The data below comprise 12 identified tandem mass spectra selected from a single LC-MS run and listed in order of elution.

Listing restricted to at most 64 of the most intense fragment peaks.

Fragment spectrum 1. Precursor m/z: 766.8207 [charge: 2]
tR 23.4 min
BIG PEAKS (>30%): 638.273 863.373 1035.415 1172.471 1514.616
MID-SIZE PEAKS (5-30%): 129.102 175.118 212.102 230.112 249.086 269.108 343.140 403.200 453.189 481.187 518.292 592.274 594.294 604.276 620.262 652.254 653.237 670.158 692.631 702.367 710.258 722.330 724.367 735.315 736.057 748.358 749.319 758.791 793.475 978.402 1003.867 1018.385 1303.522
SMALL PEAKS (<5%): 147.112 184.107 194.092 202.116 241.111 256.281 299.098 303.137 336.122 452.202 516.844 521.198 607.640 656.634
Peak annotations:
y1 +R 175.118
y4 +GGN 403.200
y6 +SN 604.276
y7 +M 735.315
y9 +GA 863.373
y10 +D 978.402
y11 +G 1035.415
y12 +H 1172.471
y13 +M 1303.522
y13^2+ 652.254
b2 +QT 230.112
y11-NH3 1018.385
b2-H2O 212.102
b3-H2O 343.140
b4-NH3 481.187
b6-NH3 653.237
b7-NH3 710.258
a2 202.116
Peptide matches:
1) QTMHGDGAMSNGGNR | high

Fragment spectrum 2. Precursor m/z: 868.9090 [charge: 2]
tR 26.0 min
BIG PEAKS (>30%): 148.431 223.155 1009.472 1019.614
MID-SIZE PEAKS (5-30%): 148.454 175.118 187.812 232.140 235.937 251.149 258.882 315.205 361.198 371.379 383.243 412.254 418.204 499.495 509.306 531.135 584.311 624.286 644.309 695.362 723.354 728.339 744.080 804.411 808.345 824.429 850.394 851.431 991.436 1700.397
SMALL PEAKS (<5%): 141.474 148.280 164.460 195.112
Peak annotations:
y1 +R 175.118
y3 +NE 418.204
y9 1009.472
b2 +HI 251.149
b6 728.339
b3-H2O 361.198
a2 223.155
Peptide matches:
1) HIQAYDPHGGKDNER | fairly high

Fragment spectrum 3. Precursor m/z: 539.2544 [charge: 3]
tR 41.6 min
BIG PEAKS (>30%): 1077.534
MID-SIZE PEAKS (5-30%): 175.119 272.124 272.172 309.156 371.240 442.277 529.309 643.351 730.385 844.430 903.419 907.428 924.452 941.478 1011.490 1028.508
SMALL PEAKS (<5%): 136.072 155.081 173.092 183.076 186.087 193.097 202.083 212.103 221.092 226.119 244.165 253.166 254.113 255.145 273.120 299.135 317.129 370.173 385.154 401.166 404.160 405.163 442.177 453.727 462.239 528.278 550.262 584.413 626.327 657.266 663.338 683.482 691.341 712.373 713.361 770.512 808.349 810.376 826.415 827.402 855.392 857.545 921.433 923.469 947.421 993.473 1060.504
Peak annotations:
y1 +R 175.119
y2 +P 272.172
y3 +V 371.240
y4 +A 442.277
y5 +S 529.309
y6 +N 643.351
y7 +S 730.385
y8 +N 844.430
y9 +P 941.478
y10 +S 1028.508
b3 +EAA 272.124
y2-NH3 255.145
y6-NH3 626.327
y7-H2O 712.373
y7-NH3 713.361
y8-H2O 826.415
y8-NH3 827.402
y9-H2O 923.469
y9-NH3 924.452
y9-H2O^2+ 462.239
y10-NH3 1011.490
b2-H2O 183.076
b3-H2O 254.113
b4-H2O 385.154
b5-H2O 442.177
b7-H2O 657.266
a2 173.092
GQ internal 186.087
NS internal 202.083
PN internal 212.103
GQS internal 273.120
SPN internal 299.135
MGQ internal 317.129
GQSP internal 370.173
MGQS internal 404.160
Peptide matches:
1) EAAMGQSPNSNSAVPR | high

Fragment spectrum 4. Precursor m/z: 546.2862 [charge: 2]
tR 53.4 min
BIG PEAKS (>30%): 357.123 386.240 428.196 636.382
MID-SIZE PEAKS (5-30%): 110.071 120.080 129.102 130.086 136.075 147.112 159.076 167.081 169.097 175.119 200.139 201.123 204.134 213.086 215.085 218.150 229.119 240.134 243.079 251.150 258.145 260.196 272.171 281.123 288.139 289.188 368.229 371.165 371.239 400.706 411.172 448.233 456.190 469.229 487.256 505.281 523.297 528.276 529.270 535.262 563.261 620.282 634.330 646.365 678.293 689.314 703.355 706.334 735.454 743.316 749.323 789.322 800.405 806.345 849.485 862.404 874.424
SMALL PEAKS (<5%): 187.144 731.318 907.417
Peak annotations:
y1 +K 147.112
y2 +A 218.150
y3 +A 289.188
y4 +P 386.240
y5 +H 523.297
y6 +I 636.382
y7 +V 735.454
y7^2+ 368.229
y8 +N 849.485
b2 +[-17.0265]-QM 243.079
b3 +N 357.123
b4 +V 456.190
b6 +IH 706.334
b8 +PA 874.424
y1-H2O 129.102
y1-NH3 130.086
y2-H2O 200.139
y2-NH3 201.123
b6-NH3 689.314
a2 215.085
a4 428.196
PA internal 169.097
PAA internal 240.134
IH internal 251.150
imm H 110.071
Peptide matches:
1) [-17.0265]-QMNVIHPAAK | high

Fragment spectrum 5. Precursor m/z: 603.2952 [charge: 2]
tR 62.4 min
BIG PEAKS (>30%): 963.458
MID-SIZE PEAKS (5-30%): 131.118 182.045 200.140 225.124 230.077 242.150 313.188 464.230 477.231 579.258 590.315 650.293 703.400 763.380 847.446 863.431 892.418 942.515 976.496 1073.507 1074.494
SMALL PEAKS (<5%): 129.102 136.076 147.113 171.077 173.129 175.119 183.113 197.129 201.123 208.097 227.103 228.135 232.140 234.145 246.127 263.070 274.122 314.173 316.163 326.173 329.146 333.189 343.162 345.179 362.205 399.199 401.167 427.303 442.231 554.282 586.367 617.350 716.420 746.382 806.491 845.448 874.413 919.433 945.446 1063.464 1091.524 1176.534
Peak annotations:
y1 +K 147.113
y2 +S 234.145
y3 +Q 362.205
y4 +D 477.231
y5 +I 590.315
y6 +L 703.400
y7 +C[+57.0215] 863.431
b2 +DN 230.077
b3 +L 343.162
y1-H2O 129.102
y3-NH3 345.179
Peptide matches:
1) DNLC[+57.0215]LIDQSK | fairly high
Probable second peptide in the scan: LQAELADMTGR/2 at m/z 602.80, with y1 175.119, y2 232.140, b2 242.150, b3 313.188, y3 333.189, b4 442.231, y4 464.230, y5 579.258, y6 650.293, y7 763.380, y8 892.418, y9 963.458, y10 1091.524

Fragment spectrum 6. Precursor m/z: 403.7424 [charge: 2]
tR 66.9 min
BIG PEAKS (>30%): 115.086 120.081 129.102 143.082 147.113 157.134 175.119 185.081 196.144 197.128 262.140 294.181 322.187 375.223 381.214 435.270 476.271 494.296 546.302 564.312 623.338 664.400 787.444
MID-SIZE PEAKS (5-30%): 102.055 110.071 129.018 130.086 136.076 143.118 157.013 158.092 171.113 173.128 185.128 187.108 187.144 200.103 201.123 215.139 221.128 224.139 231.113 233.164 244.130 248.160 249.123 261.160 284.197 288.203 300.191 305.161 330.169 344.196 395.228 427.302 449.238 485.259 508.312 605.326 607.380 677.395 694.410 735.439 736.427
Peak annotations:
y1 +K 147.113
y2 +F 294.181
y3 +S 381.214
y4 +L 494.296
y5 +L 607.380
y6 +G 664.400
y7 +A 735.439
b2 +AA 143.082
b3 +G 200.103
y1-H2O 129.102
y1-NH3 130.086
a2 115.086
precursor-NH3^2+ 395.228
GLL internal 284.197
imm F 120.081
Peptide matches:
1) AAGLLSFK | high

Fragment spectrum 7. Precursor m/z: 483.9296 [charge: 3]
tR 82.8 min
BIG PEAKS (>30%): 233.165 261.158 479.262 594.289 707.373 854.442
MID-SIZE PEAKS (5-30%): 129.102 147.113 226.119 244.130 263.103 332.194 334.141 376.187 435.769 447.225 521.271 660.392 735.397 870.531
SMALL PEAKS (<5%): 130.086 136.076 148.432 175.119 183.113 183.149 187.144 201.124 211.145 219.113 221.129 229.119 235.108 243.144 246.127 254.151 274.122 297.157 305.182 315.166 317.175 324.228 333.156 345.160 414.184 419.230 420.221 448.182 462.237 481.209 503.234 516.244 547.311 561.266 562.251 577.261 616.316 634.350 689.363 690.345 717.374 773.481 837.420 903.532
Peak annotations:
y1 +R 175.119
y4 +TSG 420.221
y5 +T 521.271
y6 +I 634.350
y7 +T 735.397
b2 +C[+57.0215]L 274.122
b3 +A 345.160
b5 +SA 503.234
b6 +I 616.316
b4-H2O 414.184
a2 246.127
Peptide matches:
1) C[+57.0215]LASAIVTITTSGR | fairly high

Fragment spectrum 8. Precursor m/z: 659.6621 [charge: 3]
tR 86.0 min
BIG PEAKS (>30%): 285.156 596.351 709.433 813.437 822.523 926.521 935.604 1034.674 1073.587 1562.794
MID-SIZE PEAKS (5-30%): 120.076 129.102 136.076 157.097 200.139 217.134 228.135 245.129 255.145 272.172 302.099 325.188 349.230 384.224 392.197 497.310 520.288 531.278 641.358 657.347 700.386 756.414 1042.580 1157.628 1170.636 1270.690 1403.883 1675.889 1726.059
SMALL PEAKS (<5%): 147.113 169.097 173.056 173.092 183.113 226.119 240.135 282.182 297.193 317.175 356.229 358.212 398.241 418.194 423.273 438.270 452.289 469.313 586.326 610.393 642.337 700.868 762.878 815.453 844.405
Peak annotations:
y9 1042.580
y11 +LD 1270.690
y13 +YE 1562.794
y14 +L 1675.889
b2 +DG 173.056
b3 +E 302.099
imm Y 136.076
Peptide matches:
1) DGELYELDGERPFPIAR | fairly high
Probable second peptide in the scan: GVQVIIIPAGVPR/2 at m/z 659.91, with b2 157.097, y2 272.172, b3 285.156, b4 384.224, b5 497.310, y6 596.351, b6 610.393, y7 709.433, y8 822.523, y9 935.604, y10 1034.674

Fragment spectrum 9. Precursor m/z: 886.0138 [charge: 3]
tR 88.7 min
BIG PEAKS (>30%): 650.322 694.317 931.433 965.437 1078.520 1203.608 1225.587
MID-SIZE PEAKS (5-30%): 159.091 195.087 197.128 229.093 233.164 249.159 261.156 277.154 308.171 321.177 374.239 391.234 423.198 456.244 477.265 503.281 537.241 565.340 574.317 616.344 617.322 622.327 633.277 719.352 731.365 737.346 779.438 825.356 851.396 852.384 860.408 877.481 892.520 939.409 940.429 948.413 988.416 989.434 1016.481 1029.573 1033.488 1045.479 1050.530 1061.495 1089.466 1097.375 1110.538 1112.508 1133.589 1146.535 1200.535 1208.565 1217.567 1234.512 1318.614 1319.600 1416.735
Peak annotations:
y3 +SSK 321.177
y5 +GV 477.265
y7 +GC[+57.0215] 694.317
y8 +M 825.356
y9 +Y 988.416
y10 +T 1089.466
b9 1097.375
y11-H2O 1234.512
imm W 159.091
Peptide matches:
1) SGWSC[+57.0215]DPC[+57.0215]FYGSYTYMGC[+57.0215]GVSSK | fairly high
Probable second peptide in the scan: GHLDNISNNLFLTATNAENNELNK/3 at m/z 886.10, with b2 195.087, y2 261.156, b3 308.171, y3 374.239, b4 423.198, y4 503.281, b5 537.241, y5 617.322, b6 650.322, y6 731.365, b8 851.396, y7 860.408, b9 965.437, b10 1078.520, y10 1146.535, y11 1217.567, b11 1225.587, y12 1318.614

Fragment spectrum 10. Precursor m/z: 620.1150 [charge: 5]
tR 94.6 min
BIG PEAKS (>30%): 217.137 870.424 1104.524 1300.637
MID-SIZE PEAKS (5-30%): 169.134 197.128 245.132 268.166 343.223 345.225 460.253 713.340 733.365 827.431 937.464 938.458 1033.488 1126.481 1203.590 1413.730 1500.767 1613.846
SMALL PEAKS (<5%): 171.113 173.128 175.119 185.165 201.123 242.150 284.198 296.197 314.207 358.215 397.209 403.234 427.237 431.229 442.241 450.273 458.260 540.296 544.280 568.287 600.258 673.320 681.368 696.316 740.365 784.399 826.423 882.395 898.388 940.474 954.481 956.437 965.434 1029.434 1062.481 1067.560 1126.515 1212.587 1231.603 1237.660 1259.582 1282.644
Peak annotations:
y3 +SYK 397.209
y4 +F 544.280
y5 +E 673.320
y8 +PAV 940.474
y22^2+ 1300.637
b6 740.365
b10 1259.582
y13-H2O 1500.767
a2 185.165
a10 1231.603
PAV internal 268.166
Peptide matches:
1) VLFHQDKDEFYGVLQIHSPAVEFSYK | fairly high

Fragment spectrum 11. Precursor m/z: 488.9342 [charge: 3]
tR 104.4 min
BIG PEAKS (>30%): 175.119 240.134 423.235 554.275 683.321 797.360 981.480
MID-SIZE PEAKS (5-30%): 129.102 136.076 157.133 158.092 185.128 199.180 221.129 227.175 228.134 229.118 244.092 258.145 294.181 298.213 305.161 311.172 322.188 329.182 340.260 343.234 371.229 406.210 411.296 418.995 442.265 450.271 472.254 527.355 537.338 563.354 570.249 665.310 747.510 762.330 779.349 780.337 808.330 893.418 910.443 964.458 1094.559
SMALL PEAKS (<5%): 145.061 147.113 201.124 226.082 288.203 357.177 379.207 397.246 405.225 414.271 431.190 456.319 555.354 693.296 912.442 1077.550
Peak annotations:
y1 +R 175.119
y2 +F 322.188
y3 +T 423.235
y4 +M 554.275
y5 +E 683.321
y6 +N 797.360
y7 +L 910.443
y8 +A 981.480
y9 +L 1094.559
b2 +GS 145.061
b3 +L 258.145
b4 +I 371.229
b6 +LA 555.354
y1-NH3 158.092
y2-NH3 305.161
y3-H2O 405.225
y3-NH3 406.210
y5-H2O 665.310
y6-H2O 779.349
y6-NH3 780.337
y7-NH3 893.418
y8-NH3 964.458
y9-NH3 1077.550
b3-H2O 240.134
b6-H2O 537.338
a4 343.234
a6 527.355
LA-CO internal 157.133
LA internal 185.128
LI-CO internal 199.180
SL internal 201.124
NE-H2O internal 226.082
LI internal 227.175
LN internal 228.134
NE internal 244.092
ILA internal 298.213
LIL internal 340.260
LNE internal 357.177
LILA internal 411.296
Peptide matches:
1) GSLILALNEMTFR | high

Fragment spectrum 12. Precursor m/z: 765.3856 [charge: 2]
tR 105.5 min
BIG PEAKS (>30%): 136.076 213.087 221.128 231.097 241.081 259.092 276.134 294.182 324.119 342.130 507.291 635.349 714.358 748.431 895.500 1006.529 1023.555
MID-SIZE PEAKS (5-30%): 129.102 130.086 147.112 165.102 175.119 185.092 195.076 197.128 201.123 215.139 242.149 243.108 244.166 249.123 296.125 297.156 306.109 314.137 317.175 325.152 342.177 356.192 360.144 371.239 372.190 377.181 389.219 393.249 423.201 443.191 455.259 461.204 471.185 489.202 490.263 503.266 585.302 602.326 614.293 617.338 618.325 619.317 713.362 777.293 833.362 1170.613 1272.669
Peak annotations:
y1 +K 147.112
y2 +F 294.182
y3 +V 393.249
y4 +N 507.291
y5 +Q 635.349
y6 +L 748.431
y7 +F 895.500
y8 +Q 1023.555
y9 +F 1170.613
b2 +EE 259.092
b3 +T 360.144
y1-H2O 129.102
y1-NH3 130.086
y4-NH3 490.263
y5-NH3 618.325
y8-NH3 1006.529
b2-H2O 241.081
b3-H2O 342.130
b4-H2O 489.202
a2 231.097
TF-CO internal 221.128
LQ internal 242.149
QN internal 243.108
TF internal 249.123
FQ internal 276.134
QNV internal 342.177
LQN internal 356.192
TFQ internal 377.181
QFL internal 389.219
FQF internal 423.201
LQNV internal 455.259
Peptide matches:
1) EETFQFLQNVFK | high

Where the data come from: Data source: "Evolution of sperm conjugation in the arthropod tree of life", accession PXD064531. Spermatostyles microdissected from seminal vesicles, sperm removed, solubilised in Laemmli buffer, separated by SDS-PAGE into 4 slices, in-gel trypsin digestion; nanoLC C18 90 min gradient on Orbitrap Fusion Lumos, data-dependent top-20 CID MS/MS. Sample conditions: organism: Cuerna striata; material: spermatostyles (pooled from several males); extract: SDS-PAGE gel slice, in-gel tryptic digest; fraction: gel slice 3. Protease: trypsin. Spectrometer: Orbitrap Fusion Lumos.